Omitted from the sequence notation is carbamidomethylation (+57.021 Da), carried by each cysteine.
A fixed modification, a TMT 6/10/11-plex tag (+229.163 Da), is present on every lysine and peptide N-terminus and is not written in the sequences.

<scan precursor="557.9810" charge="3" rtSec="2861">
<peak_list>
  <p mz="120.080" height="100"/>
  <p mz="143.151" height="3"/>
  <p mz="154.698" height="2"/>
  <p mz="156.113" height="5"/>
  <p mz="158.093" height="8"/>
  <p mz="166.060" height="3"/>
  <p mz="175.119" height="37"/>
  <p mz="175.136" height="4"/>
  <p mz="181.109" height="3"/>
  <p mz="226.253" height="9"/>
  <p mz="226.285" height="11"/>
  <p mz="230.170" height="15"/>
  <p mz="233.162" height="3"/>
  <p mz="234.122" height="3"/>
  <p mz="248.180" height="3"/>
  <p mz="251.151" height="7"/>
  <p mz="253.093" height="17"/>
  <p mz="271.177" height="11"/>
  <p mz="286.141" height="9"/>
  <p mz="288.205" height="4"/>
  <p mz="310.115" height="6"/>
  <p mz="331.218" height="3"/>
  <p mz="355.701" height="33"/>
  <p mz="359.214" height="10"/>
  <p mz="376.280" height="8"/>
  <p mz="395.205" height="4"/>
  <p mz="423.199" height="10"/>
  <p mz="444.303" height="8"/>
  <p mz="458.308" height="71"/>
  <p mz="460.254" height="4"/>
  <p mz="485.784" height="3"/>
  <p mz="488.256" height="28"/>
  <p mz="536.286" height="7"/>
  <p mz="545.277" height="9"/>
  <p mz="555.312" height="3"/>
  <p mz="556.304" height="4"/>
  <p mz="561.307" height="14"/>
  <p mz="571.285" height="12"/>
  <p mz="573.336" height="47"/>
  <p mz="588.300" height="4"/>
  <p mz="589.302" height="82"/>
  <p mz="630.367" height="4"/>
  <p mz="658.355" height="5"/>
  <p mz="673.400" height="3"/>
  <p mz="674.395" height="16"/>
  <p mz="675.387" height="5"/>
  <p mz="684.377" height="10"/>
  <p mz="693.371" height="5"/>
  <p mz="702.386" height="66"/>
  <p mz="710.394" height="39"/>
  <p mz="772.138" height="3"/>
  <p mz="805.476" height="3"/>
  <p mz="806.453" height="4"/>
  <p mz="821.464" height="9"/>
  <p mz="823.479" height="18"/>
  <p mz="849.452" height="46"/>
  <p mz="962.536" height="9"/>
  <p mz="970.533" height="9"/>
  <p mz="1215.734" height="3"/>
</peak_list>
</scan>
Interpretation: EETIFLHDGLIR - 0.99
Theoretical neutral mass: 1670.9195 Da
Share of listed intensity explained: 83%
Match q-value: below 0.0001
Observed mass: 1670.921 Da
Peak labels:
120.08: F immonium
589.30: b3
458.31: y4
702.39: b4
573.34: y5
849.45: b5
710.39: y6
175.12: y1
355.70: y6^2
488.26: b2
823.48: y7
253.09: int. HD
674.40: a4
230.17: intact tag
561.31: a3
271.18: y2-17
684.38: b4-18
359.21: b1
423.20: int. LHDG
821.46: a5
286.14: int. DGL
962.54: b6
158.09: y1-17
251.15: int. LH
310.12: int. HDG
693.37: y6-17
288.21: y2
806.45: y7-17
556.30: y5-17
331.22: a1

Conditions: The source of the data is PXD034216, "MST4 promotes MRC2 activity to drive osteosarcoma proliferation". Organism: Homo sapiens. Experimental condition: strain: SaOS-2; material: osteosarcoma cells; tmt mix: MST4 overexpression and empty vector control, three replicates each. Peptides were produced with trypsin as the protease. Fragmentation was carried out by HCD, with Orbitrap Fusion as the instrument.